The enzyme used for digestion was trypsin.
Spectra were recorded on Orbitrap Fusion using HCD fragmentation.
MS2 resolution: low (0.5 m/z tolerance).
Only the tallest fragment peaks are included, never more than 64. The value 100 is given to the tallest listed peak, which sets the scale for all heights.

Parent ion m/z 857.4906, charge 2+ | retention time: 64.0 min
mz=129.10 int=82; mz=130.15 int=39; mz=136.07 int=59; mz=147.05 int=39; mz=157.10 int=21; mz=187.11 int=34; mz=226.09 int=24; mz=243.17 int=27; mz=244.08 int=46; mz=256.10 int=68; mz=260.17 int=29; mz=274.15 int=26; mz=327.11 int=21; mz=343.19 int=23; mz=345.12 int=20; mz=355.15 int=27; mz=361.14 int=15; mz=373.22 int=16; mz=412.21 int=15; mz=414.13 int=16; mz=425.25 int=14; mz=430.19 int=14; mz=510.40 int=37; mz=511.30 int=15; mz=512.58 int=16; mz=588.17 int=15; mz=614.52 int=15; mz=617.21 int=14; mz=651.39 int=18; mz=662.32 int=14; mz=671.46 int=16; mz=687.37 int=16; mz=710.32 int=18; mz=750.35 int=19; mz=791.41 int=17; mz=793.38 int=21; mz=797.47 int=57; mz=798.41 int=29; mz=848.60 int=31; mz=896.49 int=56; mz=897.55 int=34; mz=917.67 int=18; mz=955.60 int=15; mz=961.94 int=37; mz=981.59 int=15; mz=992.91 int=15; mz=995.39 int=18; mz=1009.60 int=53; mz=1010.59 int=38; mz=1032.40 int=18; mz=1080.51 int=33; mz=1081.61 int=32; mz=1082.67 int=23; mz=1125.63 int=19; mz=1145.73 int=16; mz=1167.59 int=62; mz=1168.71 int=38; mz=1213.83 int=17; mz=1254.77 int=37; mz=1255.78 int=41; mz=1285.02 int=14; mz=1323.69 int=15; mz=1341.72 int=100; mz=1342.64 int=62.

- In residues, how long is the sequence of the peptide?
  The peptide is 17 residues long.

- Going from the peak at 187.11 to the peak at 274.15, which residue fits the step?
  Here the gap is 87.04, a match for serine (S) with its residue mass of 87.03.

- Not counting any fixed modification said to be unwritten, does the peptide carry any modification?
  No modifications to list.

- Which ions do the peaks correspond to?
  147.05 y1; 260.17 y2; 510.40 y4; 710.32 y6; 797.47 y7; 896.49 y8; 1009.60 y9; 1080.51 y10; 1167.59 y11; 1254.77 y12; 1341.72 y13; 187.11 b2; 274.15 b3; 129.10 y1-H2O; 243.17 y2-NH3; 256.10 b3-H2O; 355.15 b4-H2O; 617.21 b7-NH3; 687.37 b8-H2O; 345.12 a4; 373.22 b4 or y3; 662.32 y13-H2O++ or b14-H2O++; 671.46 y13++ or b14++; 1323.69 b14-H2O or y13-H2O; 848.60 parent-H2O++; 511.30 y4 M+1; 798.41 y7 M+1; 897.55 y8 M+1; 1010.59 y9 M+1; 1168.71 y11 M+1; 1342.64 y13 M+1

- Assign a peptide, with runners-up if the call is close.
  VSSVSSSALVSSLHLLK 99%

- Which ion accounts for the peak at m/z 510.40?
  It is y4 at m/z 510.40: the last 4 residues (HLLK), charge 1+.

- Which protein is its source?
  Coatomer subunit gamma (copg1.L, Q6P7I2), residues 152 to 168; it is shared, with other genes numbering 2.